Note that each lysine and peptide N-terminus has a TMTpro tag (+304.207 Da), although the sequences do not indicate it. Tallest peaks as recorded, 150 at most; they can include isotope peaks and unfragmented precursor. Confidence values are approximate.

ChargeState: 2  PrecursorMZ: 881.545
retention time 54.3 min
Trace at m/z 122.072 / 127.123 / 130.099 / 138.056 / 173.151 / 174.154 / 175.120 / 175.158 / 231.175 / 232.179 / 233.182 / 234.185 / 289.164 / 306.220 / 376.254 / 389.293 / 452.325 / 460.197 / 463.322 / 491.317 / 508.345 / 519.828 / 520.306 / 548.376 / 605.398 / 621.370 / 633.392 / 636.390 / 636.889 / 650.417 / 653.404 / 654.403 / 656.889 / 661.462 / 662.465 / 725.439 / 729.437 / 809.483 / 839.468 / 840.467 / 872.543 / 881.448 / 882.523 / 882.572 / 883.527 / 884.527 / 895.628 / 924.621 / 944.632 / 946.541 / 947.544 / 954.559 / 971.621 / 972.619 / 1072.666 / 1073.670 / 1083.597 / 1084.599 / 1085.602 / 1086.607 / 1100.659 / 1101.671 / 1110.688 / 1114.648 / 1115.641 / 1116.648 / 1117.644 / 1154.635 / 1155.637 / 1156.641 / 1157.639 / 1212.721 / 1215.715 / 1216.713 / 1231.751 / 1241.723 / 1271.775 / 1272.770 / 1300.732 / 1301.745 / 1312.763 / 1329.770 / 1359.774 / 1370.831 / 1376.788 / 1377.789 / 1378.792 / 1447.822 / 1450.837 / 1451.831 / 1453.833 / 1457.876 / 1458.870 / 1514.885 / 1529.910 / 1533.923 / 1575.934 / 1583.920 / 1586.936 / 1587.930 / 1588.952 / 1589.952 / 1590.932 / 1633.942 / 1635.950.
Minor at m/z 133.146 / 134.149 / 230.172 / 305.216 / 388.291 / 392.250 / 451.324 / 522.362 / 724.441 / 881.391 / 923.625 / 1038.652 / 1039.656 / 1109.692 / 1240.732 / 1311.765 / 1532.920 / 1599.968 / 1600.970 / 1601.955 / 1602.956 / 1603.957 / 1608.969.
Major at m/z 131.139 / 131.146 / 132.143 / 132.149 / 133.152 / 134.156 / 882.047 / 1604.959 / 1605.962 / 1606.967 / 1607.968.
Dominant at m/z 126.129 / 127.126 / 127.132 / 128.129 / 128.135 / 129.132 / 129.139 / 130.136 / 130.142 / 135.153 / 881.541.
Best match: SVKDAMAK
Confidence: very strong, 99%
Runners-up: none found
Mods: only the fixed ones
Theoretical neutral mass: 1761.0640 Da
Intensity explained: 77%
Bond coverage: 7 of 7
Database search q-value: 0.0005
From protein: Reticulon-4 (Rtn4, Q99P72)
Location: 1142-1149
Protein's organism: Mus musculus
Precursor neutral mass: 1761.075 Da
Residues the ladder does not order: none
Explained peaks:
126.129  tag reporter
127.123  tag reporter
127.126  tag reporter
127.132  tag reporter
128.129  tag reporter
128.135  tag reporter
129.132  tag reporter
129.139  tag reporter
130.136  tag reporter
130.142  tag reporter
131.139  tag reporter
131.146  tag reporter
132.143  tag reporter
132.149  tag reporter
133.146  tag reporter
133.152  tag reporter
134.149  tag reporter
134.156  tag reporter
135.153  tag reporter
305.216  whole tag
306.220  whole tag+i
392.250  b1
451.324  y1
452.325  y1+i
463.322  a2
491.317  b2
519.828  b4²⁺
522.362  y2
636.390  y6²⁺
636.889  y6²⁺+i
653.404  y3
654.403  y3+i
724.441  y4
725.439  y4+i
839.468  y5
840.467  y5+i
872.543  p-H2O²⁺
881.541  p²⁺
882.047  p²⁺+i
895.628  a3
923.625  b3
924.621  b3+i
1038.652  b4
1039.656  b4+i
1109.692  b5
1110.688  b5+i
1240.732  b6
1271.775  y6
1272.770  y6+i
1311.765  b7
1312.763  b7+i
1370.831  y7

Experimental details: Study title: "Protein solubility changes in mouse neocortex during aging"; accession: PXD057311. Sample: Mus musculus. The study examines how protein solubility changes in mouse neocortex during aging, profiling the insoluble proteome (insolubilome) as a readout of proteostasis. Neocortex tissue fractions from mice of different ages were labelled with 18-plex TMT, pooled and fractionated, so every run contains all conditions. Protein digestion was performed with trypsin. Peptides were fragmented with HCD and the spectra were recorded on Orbitrap Exploris 480.